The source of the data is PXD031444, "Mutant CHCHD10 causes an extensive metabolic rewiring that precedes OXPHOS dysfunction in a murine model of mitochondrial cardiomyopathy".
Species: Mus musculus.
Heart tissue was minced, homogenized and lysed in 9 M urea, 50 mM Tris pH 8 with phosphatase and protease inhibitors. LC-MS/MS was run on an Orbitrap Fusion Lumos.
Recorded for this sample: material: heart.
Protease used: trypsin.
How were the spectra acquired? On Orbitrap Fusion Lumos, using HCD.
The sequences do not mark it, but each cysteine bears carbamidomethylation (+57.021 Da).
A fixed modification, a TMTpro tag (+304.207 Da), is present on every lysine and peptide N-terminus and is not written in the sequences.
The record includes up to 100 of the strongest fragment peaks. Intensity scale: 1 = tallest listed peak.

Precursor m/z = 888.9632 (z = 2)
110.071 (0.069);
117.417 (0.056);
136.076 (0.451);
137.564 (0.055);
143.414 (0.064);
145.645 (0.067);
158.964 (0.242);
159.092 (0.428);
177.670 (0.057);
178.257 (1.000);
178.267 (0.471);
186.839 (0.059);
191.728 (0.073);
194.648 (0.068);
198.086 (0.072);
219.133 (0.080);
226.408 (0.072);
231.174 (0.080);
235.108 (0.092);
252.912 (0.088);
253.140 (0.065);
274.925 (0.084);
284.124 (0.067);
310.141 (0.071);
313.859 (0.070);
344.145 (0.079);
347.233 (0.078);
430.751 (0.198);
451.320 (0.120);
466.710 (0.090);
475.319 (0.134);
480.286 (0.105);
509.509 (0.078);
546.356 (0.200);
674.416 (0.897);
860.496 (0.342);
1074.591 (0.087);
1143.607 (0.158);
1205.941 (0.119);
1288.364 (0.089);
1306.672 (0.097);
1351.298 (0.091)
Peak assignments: 219.13: y2, 475.32: b2, 546.36: b3, 674.42: b4, 860.50: b5, 1074.59: b7, 1143.61: b8-18, 1306.67: b9-18, 235.11: internal YA, 136.08: immonium Y, 159.09: immonium W
Ranking: {"GLAQWVDSYYASL": "99%"}
Mods: only the fixed ones
Formula: C77[13C]7H122N16[15N]2O24
Calculated monoisotopic mass: 1775.9055 Da
Intensity explained: 43%
Backbone bonds with an ion: 6 of 12
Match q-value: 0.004
Protein: A-kinase anchor protein 1, mitochondrial (Akap1, O08715)
Position in protein: 845-857
Order not shown by the fragments: G1-L2, V6-D7, S8-A11, S12-L13